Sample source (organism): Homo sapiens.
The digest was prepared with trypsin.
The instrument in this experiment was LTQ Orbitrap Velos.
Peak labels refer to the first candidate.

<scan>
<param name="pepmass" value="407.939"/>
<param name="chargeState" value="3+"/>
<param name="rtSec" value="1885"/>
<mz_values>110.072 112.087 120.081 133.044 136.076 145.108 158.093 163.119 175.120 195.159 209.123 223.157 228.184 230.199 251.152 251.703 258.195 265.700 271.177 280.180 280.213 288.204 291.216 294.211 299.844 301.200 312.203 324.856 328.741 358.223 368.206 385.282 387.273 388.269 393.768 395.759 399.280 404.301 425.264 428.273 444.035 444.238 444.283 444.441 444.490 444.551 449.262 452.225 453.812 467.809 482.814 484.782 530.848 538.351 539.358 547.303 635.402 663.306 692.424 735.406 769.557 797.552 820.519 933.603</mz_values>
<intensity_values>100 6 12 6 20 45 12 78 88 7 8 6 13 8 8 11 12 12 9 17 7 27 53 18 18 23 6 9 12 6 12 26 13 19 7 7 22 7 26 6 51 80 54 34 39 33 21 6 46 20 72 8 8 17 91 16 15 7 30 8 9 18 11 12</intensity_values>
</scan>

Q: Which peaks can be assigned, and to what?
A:
ion	m/z
y1 +R	175.120
y2 +I	288.204
y3 +H	425.264
y4 +L	538.351
y5 +P	635.402
y6 +G	692.424
y7^2 +K(itraq4)	482.814
b1 +(itraq4)-I	258.195
b2^2 +K(itraq4)	265.700
b3^2 +G	294.211
b5 +PL	797.552
b5^2	399.280
b6^2 +H	467.809
y1-NH3	158.093
y2-NH3	271.177
a1	230.199
a5	769.557
Imm-H	110.072
Imm-R-NH3	112.087
whole tag	145.108

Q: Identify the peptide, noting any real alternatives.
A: (itraq4)-IK(itraq4)GPLHIR
Match probability: 99%

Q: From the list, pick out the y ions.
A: y1, y2, y3, y4, y5, y6 and y7.

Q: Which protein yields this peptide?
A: Iron-sulfur cluster assembly factor IBA57, mitochondrial (IBA57, Q5T440), residues 327 to 334.